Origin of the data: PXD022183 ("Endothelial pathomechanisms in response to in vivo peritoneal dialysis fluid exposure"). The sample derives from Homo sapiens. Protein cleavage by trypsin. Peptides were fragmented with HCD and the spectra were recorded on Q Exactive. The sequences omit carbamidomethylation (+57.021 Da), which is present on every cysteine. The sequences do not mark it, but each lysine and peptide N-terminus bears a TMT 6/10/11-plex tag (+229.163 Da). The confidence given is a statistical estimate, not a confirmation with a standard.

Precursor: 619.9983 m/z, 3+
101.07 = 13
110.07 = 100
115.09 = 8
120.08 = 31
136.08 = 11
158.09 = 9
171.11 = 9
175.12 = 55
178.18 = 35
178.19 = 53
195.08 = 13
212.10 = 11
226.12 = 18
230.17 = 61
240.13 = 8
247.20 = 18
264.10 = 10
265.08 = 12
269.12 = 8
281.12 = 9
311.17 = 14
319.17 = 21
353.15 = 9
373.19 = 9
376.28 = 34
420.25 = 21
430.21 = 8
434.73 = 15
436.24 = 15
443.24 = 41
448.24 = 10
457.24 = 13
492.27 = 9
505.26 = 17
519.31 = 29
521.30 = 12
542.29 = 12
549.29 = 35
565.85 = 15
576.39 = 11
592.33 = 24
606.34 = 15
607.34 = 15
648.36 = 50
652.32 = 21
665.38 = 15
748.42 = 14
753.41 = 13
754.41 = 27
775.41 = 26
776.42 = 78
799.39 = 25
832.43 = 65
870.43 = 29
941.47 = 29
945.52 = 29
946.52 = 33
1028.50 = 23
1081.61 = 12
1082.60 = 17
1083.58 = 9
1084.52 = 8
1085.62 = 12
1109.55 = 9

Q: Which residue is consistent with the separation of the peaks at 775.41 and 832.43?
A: The gap is 57.02, which matches glycine (G), residue mass 57.02.

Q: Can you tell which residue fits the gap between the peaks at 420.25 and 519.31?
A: The residue matching the gap of 99.06 is valine (V), residue mass 99.07.

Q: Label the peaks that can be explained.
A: {"101.07": "imm. Q", "110.07": "imm. H", "120.08": "imm. F", "158.09": "y1-NH3", "175.12": "y1", "230.17": "cleaved tag", "373.19": "PQF internal", "420.25": "b1", "430.21": "GPQF internal", "457.24": "b5²⁺", "519.31": "b2", "542.29": "b7²⁺", "648.36": "b3", "748.42": "a4", "775.41": "y6", "776.42": "b4", "832.43": "y7", "945.52": "y8", "946.52": "y8 13C", "1083.58": "b7"}

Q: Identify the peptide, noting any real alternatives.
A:
#1 W[+3.9949]VEQHLGPQFVER, probability 90%

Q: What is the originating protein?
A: 5'(3')-deoxyribonucleotidase, cytosolic type (NT5C, Q8TCD5), residues 115 to 127.

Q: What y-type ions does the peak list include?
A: y1, y6, y7 and y8.